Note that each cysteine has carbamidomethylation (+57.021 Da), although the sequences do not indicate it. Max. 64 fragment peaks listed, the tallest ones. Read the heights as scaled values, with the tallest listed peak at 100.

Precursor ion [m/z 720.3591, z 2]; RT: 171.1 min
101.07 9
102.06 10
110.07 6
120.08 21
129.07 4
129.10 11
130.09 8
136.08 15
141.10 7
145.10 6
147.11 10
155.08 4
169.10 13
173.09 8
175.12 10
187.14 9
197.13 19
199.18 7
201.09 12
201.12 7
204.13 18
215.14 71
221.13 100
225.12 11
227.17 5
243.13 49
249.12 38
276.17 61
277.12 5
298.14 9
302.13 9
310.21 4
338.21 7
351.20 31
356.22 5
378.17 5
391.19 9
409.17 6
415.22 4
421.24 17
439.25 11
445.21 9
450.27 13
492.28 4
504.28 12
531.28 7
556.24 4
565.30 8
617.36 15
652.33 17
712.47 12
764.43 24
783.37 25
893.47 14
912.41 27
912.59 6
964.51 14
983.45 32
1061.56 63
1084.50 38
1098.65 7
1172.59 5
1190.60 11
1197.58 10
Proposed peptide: ELLTAEMSDVFGK (prob. 99%)
Modifications: none
Formula: C63H102N14O22S
Calculated mass: 1438.7014 Da
Share of listed intensity explained: 46%
Bonds covered: 11 of 12
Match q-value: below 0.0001
From protein: Protein S100 (icn2, A3FKT8)
Species: Danio rerio
Observed mass: 1438.704 Da
Order taken from the database: E1-L2
Peak assignments:
mz,ion
102.06,a1+
120.08,imm(F)
129.10,y1-H2O+
130.09,y1-NH3+
145.10,internal TA-CO
147.11,y1+
155.08,internal TA-H2O
173.09,internal TA
199.18,internal LL-CO
201.09,internal AE
204.13,y2+
215.14,a2+
225.12,b2-H2O+
227.17,internal LL
243.13,b2+
302.13,internal TAE
338.21,b3-H2O+
351.20,y3+
356.22,b3+
415.22,internal LTAE
439.25,b4-H2O+
450.27,y4+
565.30,y5+
652.33,y6+
783.37,y7+
912.41,y8+
983.45,y9+
1084.50,y10+
1197.58,y11+

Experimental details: Taxon: Danio rerio. TCA precipitation, PreOmics iST tryptic digestion, C18 nanoLC (180 min gradient), Q Exactive Plus DDA top10 positive mode, label-free spectral counts. Conditions of this sample: material: whole brain homogenate. The protein sample was treated with trypsin for digestion.